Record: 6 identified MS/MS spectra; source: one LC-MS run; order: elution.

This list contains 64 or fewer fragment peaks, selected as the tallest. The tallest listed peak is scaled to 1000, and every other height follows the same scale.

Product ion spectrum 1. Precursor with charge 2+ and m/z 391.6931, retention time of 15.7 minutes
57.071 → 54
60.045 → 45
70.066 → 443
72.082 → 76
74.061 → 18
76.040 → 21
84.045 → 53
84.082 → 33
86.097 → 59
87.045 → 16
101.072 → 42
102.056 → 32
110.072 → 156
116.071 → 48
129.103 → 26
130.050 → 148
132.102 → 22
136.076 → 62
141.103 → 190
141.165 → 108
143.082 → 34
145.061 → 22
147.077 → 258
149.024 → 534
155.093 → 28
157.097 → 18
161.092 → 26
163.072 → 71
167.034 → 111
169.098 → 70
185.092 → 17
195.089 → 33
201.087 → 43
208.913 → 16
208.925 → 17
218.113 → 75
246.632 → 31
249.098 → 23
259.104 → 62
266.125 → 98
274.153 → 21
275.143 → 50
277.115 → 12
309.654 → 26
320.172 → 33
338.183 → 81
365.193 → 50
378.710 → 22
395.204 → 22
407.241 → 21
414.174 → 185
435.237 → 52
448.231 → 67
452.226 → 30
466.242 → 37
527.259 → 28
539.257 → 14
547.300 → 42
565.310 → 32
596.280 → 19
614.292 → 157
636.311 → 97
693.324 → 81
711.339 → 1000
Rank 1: APSIHGGSG
Confidence in the match: 99%
PTMs: none | Theoretical neutral mass: 781.3719 Da | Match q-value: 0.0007 | Observed mass: 781.372 Da
Assignments:
57.071 → 54 <?>
60.045 → 45 <S immonium>
70.066 → 443 <P immonium>
72.082 → 76 <?>
74.061 → 18 <?>
76.040 → 21 <y1>
84.045 → 53 <?>
84.082 → 33 <?>
86.097 → 59 <L/I immonium>
87.045 → 16 <?>
101.072 → 42 <?>
102.056 → 32 <?>
110.072 → 156 <H immonium>
116.071 → 48 <?>
129.103 → 26 <?>
130.050 → 148 <?>
132.102 → 22 <?>
136.076 → 62 <?>
141.103 → 190 <a2>
141.165 → 108 <?>
143.082 → 34 <?>
145.061 → 22 <y2-18>
147.077 → 258 <?>
149.024 → 534 <?>
155.093 → 28 <?>
157.097 → 18 <int PS-28>
161.092 → 26 <?>
163.072 → 71 <y2>
167.034 → 111 <?>
169.098 → 70 <b2>
185.092 → 17 <int PS>
195.089 → 33 <int HG>
201.087 → 43 <?>
208.913 → 16 <?>
208.925 → 17 <?>
218.113 → 75 <?>
246.632 → 31 <?>
249.098 → 23 <?>
259.104 → 62 <y4-18>
266.125 → 98 <?>
274.153 → 21 <?>
275.143 → 50 <?>
277.115 → 12 <y4>
309.654 → 26 <?>
320.172 → 33 <int SIH-18>
338.183 → 81 <int SIH>
365.193 → 50 <int IHGG>
378.710 → 22 <?>
395.204 → 22 <int SIHG>
407.241 → 21 <?>
414.174 → 185 <y5>
435.237 → 52 <int PSIH>
448.231 → 67 <?>
452.226 → 30 <?>
466.242 → 37 <?>
527.259 → 28 <y6>
539.257 → 14 <?>
547.300 → 42 <?>
565.310 → 32 <?>
596.280 → 19 <y7-18>
614.292 → 157 <y7>
636.311 → 97 <?>
693.324 → 81 <?>
711.339 → 1000 <y8>

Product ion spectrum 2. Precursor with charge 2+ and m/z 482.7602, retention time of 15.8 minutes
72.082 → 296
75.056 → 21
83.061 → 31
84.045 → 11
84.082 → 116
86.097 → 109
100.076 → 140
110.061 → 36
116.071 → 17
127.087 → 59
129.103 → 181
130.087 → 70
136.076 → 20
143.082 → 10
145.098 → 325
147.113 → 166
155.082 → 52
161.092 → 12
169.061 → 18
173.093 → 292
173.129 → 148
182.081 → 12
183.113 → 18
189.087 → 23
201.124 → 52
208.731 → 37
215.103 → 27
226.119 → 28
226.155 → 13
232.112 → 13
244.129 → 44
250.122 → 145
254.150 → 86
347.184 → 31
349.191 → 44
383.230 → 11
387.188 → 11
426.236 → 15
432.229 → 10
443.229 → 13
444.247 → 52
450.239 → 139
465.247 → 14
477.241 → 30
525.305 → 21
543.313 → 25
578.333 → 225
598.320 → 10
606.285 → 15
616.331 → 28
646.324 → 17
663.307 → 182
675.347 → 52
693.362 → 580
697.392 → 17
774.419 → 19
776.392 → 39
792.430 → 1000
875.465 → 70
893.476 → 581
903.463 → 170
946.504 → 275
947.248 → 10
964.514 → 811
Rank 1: ATVDKTVCK
Confidence in the match: 99%
PTMs: none | Theoretical neutral mass: 963.5059 Da | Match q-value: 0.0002 | Observed mass: 963.506 Da
Assignments:
72.082 → 296 <V immonium>
75.056 → 21 <?>
83.061 → 31 <?>
84.045 → 11 <?>
84.082 → 116 <K-17 immonium>
86.097 → 109 <?>
100.076 → 140 <?>
110.061 → 36 <?>
116.071 → 17 <?>
127.087 → 59 <?>
129.103 → 181 <y1-18>
130.087 → 70 <y1-17>
136.076 → 20 <?>
143.082 → 10 <?>
145.098 → 325 <a2>
147.113 → 166 <y1>
155.082 → 52 <b2-18>
161.092 → 12 <?>
169.061 → 18 <?>
173.093 → 292 <b2>
173.129 → 148 <int TV-28>
182.081 → 12 <?>
183.113 → 18 <int TV-18>
189.087 → 23 <?>
201.124 → 52 <int TV>
208.731 → 37 <?>
215.103 → 27 <int VD>
226.119 → 28 <?>
226.155 → 13 <?>
232.112 → 13 <y2-18>
244.129 → 44 <int DK>
250.122 → 145 <y2>
254.150 → 86 <b3-18>
347.184 → 31 <y6(2+)>
349.191 → 44 <y3>
383.230 → 11 <?>
387.188 → 11 <b4>
426.236 → 15 <?>
432.229 → 10 <y4-18>
443.229 → 13 <?>
444.247 → 52 <int TVDK>
450.239 → 139 <y4>
465.247 → 14 <?>
477.241 → 30 <?>
525.305 → 21 <?>
543.313 → 25 <?>
578.333 → 225 <y5>
598.320 → 10 <b6-18>
606.285 → 15 <?>
616.331 → 28 <b6>
646.324 → 17 <?>
663.307 → 182 <?>
675.347 → 52 <y6-18>
693.362 → 580 <y6>
697.392 → 17 <b7-18>
774.419 → 19 <y7-18>
776.392 → 39 <?>
792.430 → 1000 <y7>
875.465 → 70 <y8-18>
893.476 → 581 <y8>
903.463 → 170 <?>
946.504 → 275 <?>
947.248 → 10 <?>
964.514 → 811 <prec>

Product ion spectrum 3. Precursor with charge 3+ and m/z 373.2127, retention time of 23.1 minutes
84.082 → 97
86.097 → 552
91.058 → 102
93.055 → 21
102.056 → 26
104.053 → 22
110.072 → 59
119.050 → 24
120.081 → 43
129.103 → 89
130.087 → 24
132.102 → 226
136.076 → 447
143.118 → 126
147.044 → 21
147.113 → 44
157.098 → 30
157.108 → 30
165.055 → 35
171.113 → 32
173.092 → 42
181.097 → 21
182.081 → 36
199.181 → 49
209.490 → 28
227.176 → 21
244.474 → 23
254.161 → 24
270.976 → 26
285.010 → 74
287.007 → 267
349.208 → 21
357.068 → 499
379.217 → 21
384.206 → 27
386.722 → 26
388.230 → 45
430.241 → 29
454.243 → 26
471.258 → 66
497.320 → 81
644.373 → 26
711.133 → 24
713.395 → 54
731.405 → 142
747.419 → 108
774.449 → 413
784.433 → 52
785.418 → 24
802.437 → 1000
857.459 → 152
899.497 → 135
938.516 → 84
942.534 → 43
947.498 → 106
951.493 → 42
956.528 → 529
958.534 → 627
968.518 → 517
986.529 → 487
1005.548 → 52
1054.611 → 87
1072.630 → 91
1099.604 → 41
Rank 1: RPRPHSAPSL
Confidence in the match: 99%
PTMs: none | Theoretical neutral mass: 1116.6152 Da | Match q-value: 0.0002 | Observed mass: 1116.616 Da
Assignments:
84.082 → 97 <?>
86.097 → 552 <L/I immonium>
91.058 → 102 <?>
93.055 → 21 <?>
102.056 → 26 <?>
104.053 → 22 <?>
110.072 → 59 <H immonium>
119.050 → 24 <?>
120.081 → 43 <?>
129.103 → 89 <?>
130.087 → 24 <?>
132.102 → 226 <y1>
136.076 → 447 <?>
143.118 → 126 <?>
147.044 → 21 <?>
147.113 → 44 <?>
157.098 → 30 <?>
157.108 → 30 <?>
165.055 → 35 <?>
171.113 → 32 <?>
173.092 → 42 <?>
181.097 → 21 <?>
182.081 → 36 <?>
199.181 → 49 <?>
209.490 → 28 <?>
227.176 → 21 <?>
244.474 → 23 <?>
254.161 → 24 <b2>
270.976 → 26 <?>
285.010 → 74 <?>
287.007 → 267 <?>
349.208 → 21 <?>
357.068 → 499 <?>
379.217 → 21 <?>
384.206 → 27 <?>
386.722 → 26 <?>
388.230 → 45 <?>
430.241 → 29 <?>
454.243 → 26 <?>
471.258 → 66 <?>
497.320 → 81 <?>
644.373 → 26 <b5>
711.133 → 24 <?>
713.395 → 54 <b6-18>
731.405 → 142 <b6>
747.419 → 108 <?>
774.449 → 413 <a7>
784.433 → 52 <b7-18>
785.418 → 24 <b7-17>
802.437 → 1000 <b7>
857.459 → 152 <?>
899.497 → 135 <b8>
938.516 → 84 <?>
942.534 → 43 <?>
947.498 → 106 <?>
951.493 → 42 <?>
956.528 → 529 <?>
958.534 → 627 <a9>
968.518 → 517 <b9-18>
986.529 → 487 <b9>
1005.548 → 52 <?>
1054.611 → 87 <?>
1072.630 → 91 <?>
1099.604 → 41 <?>

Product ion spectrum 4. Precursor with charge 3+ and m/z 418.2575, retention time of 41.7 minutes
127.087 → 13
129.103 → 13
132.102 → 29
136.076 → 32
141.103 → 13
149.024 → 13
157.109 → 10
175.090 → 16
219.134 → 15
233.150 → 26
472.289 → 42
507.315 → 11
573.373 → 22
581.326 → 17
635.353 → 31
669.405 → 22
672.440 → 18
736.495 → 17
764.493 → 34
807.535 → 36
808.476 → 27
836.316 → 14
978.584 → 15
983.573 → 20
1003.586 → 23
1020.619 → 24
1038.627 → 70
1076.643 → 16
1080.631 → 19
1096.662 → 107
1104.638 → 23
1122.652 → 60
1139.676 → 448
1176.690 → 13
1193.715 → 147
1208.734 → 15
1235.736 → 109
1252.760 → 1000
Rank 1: RPNGRVALRTL
Confidence in the match: 90%
PTMs: none | Theoretical neutral mass: 1251.7524 Da | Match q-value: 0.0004 | Observed mass: 1251.751 Da
Assignments:
127.087 → 13 <?>
129.103 → 13 <?>
132.102 → 29 <y1>
136.076 → 32 <?>
141.103 → 13 <?>
149.024 → 13 <?>
157.109 → 10 <?>
175.090 → 16 <?>
219.134 → 15 <?>
233.150 → 26 <y2>
472.289 → 42 <?>
507.315 → 11 <?>
573.373 → 22 <y5>
581.326 → 17 <b5>
635.353 → 31 <?>
669.405 → 22 <?>
672.440 → 18 <y6>
736.495 → 17 <?>
764.493 → 34 <?>
807.535 → 36 <?>
808.476 → 27 <?>
836.316 → 14 <?>
978.584 → 15 <?>
983.573 → 20 <?>
1003.586 → 23 <b9-17>
1020.619 → 24 <b9>
1038.627 → 70 <?>
1076.643 → 16 <?>
1080.631 → 19 <?>
1096.662 → 107 <y10>
1104.638 → 23 <b10-17>
1122.652 → 60 <?>
1139.676 → 448 <?>
1176.690 → 13 <?>
1193.715 → 147 <?>
1208.734 → 15 <?>
1235.736 → 109 <?>
1252.760 → 1000 <prec>

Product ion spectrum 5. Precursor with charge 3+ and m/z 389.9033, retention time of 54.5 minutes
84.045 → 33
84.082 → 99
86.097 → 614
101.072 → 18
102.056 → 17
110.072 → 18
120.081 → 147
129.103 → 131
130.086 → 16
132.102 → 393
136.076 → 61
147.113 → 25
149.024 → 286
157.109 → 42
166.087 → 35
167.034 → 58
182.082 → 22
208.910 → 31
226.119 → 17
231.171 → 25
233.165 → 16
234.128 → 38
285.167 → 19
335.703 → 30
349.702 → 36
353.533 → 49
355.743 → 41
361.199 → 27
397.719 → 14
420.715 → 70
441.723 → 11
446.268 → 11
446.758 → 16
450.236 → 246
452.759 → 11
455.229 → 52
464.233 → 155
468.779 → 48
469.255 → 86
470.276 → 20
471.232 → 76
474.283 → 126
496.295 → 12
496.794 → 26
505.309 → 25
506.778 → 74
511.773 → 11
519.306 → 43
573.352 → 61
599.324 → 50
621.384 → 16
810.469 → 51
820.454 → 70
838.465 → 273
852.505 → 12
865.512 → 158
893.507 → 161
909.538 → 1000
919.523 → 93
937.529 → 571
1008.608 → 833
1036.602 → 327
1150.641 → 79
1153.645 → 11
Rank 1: RPGGNRVTVVL
Confidence in the match: 90%
PTMs: none | Theoretical neutral mass: 1166.6884 Da | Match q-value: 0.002 | Observed mass: 1166.688 Da
Assignments:
84.045 → 33 <?>
84.082 → 99 <?>
86.097 → 614 <L/I immonium>
101.072 → 18 <?>
102.056 → 17 <?>
110.072 → 18 <?>
120.081 → 147 <?>
129.103 → 131 <?>
130.086 → 16 <?>
132.102 → 393 <y1>
136.076 → 61 <?>
147.113 → 25 <?>
149.024 → 286 <?>
157.109 → 42 <?>
166.087 → 35 <?>
167.034 → 58 <?>
182.082 → 22 <?>
208.910 → 31 <?>
226.119 → 17 <?>
231.171 → 25 <y2>
233.165 → 16 <?>
234.128 → 38 <?>
285.167 → 19 <?>
335.703 → 30 <?>
349.702 → 36 <?>
353.533 → 49 <?>
355.743 → 41 <?>
361.199 → 27 <?>
397.719 → 14 <?>
420.715 → 70 <?>
441.723 → 11 <?>
446.268 → 11 <?>
446.758 → 16 <?>
450.236 → 246 <?>
452.759 → 11 <?>
455.229 → 52 <?>
464.233 → 155 <b5-18>
468.779 → 48 <?>
469.255 → 86 <?>
470.276 → 20 <?>
471.232 → 76 <?>
474.283 → 126 <?>
496.295 → 12 <?>
496.794 → 26 <?>
505.309 → 25 <?>
506.778 → 74 <?>
511.773 → 11 <?>
519.306 → 43 <?>
573.352 → 61 <?>
599.324 → 50 <?>
621.384 → 16 <?>
810.469 → 51 <a8>
820.454 → 70 <b8-18>
838.465 → 273 <b8>
852.505 → 12 <?>
865.512 → 158 <?>
893.507 → 161 <?>
909.538 → 1000 <a9>
919.523 → 93 <b9-18>
937.529 → 571 <b9>
1008.608 → 833 <a10>
1036.602 → 327 <b10>
1150.641 → 79 <?>
1153.645 → 11 <?>

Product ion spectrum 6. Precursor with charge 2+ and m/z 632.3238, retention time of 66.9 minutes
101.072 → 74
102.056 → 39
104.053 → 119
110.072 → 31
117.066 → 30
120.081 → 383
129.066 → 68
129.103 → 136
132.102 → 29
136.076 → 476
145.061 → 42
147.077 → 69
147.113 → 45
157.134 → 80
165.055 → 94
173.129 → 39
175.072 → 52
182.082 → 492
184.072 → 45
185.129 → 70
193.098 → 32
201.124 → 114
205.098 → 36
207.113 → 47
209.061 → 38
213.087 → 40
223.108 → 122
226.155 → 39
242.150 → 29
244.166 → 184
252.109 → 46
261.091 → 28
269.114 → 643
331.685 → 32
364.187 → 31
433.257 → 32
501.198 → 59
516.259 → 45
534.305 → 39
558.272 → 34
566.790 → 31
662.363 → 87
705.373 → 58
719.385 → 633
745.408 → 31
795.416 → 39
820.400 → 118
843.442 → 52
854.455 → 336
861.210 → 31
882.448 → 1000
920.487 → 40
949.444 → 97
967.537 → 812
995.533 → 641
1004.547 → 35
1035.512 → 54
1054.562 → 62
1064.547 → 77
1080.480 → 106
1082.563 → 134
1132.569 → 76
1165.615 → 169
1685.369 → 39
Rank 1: RLYTQGYISY
Confidence in the match: 99%
PTMs: none | Theoretical neutral mass: 1262.6295 Da | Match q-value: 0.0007 | Observed mass: 1262.633 Da
Assignments:
101.072 → 74 <Q immonium>
102.056 → 39 <?>
104.053 → 119 <?>
110.072 → 31 <?>
117.066 → 30 <?>
120.081 → 383 <?>
129.066 → 68 <?>
129.103 → 136 <?>
132.102 → 29 <?>
136.076 → 476 <Y immonium>
145.061 → 42 <?>
147.077 → 69 <?>
147.113 → 45 <?>
157.134 → 80 <?>
165.055 → 94 <?>
173.129 → 39 <int IS-28>
175.072 → 52 <?>
182.082 → 492 <y1>
184.072 → 45 <?>
185.129 → 70 <?>
193.098 → 32 <?>
201.124 → 114 <int IS>
205.098 → 36 <?>
207.113 → 47 <?>
209.061 → 38 <?>
213.087 → 40 <?>
223.108 → 122 <?>
226.155 → 39 <?>
242.150 → 29 <?>
244.166 → 184 <?>
252.109 → 46 <?>
261.091 → 28 <?>
269.114 → 643 <y2>
331.685 → 32 <b5(2+)>
364.187 → 31 <y3-18>
433.257 → 32 <b3>
501.198 → 59 <?>
516.259 → 45 <?>
534.305 → 39 <b4>
558.272 → 34 <?>
566.790 → 31 <?>
662.363 → 87 <b5>
705.373 → 58 <?>
719.385 → 633 <b6>
745.408 → 31 <?>
795.416 → 39 <?>
820.400 → 118 <?>
843.442 → 52 <?>
854.455 → 336 <a7>
861.210 → 31 <?>
882.448 → 1000 <b7>
920.487 → 40 <?>
949.444 → 97 <?>
967.537 → 812 <a8>
995.533 → 641 <b8>
1004.547 → 35 <?>
1035.512 → 54 <?>
1054.562 → 62 <?>
1064.547 → 77 <b9-18>
1080.480 → 106 <?>
1082.563 → 134 <b9>
1132.569 → 76 <?>
1165.615 → 169 <?>
1685.369 → 39 <?>

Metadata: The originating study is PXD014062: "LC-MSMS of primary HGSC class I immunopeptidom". The specimen is from Homo sapiens. Survey of the MHC class I immunopeptidome of primary high-grade serous ovarian cancer tumors to find tumor-specific antigens, including those from non-exonic and aberrantly expressed sequences. Each tumor was analysed separately, with some tumors injected twice; there are no treatment or control groups. The sample: material: ovarian tumor tissue; clinical group: high-grade serous ovarian carcinoma; extract: MHC class I immunoprecipitated peptides (W6/32). The peptides went into the measurement without being digested by a protease. Which instrument? Q Exactive HF.